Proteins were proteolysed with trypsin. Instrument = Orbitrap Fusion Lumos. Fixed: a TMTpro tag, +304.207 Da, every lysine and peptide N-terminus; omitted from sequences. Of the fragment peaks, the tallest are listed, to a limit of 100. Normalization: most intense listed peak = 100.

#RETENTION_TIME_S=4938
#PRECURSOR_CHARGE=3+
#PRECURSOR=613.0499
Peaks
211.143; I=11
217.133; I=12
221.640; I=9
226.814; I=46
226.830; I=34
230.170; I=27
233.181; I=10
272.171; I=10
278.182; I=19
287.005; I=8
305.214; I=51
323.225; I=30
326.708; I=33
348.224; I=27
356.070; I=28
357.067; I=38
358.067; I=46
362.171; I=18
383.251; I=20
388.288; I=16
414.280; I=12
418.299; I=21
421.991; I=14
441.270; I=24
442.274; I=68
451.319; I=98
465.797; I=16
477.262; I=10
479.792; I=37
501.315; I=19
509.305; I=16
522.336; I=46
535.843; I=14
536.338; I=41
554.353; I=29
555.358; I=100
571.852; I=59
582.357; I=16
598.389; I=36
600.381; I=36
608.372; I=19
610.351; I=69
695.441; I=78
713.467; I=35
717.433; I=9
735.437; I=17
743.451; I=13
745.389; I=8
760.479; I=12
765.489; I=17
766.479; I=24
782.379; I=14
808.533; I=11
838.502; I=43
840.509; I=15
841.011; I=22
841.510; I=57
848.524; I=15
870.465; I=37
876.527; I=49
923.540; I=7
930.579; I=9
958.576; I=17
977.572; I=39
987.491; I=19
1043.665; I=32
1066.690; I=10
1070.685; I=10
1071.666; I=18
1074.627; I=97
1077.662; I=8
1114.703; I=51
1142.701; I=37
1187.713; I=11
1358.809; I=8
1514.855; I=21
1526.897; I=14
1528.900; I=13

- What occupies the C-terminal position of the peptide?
  It is lysine (K).

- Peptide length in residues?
  Residues: 10.

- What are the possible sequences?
  RLWPTIAPFK (0.99)

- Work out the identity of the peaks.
  - 451.32: y1
- 598.39: y2
- 695.44: y3
- 348.22: y3²⁺
- 766.48: y4
- 1077.66: y7
- 760.48: b3
- 958.58: b5
- 479.79: b5²⁺
- 1071.67: b6
- 536.34: b6²⁺
- 1142.70: b7
- 571.85: b7²⁺
- 1358.81: y9-H2O
- 743.45: b3-NH3
- 840.51: b4-NH3
- 930.58: a5
- 1043.67: a6
- 1114.70: a7
- 305.21: intact tag
Probable second peptide in the scan: HLPLPTYLVVQVR [z=3] - y4 501.32, b2 555.36, y5 600.38, y6 713.47, b4 765.49, y7 876.53, y8 977.57, y9 1074.63, y10 1187.71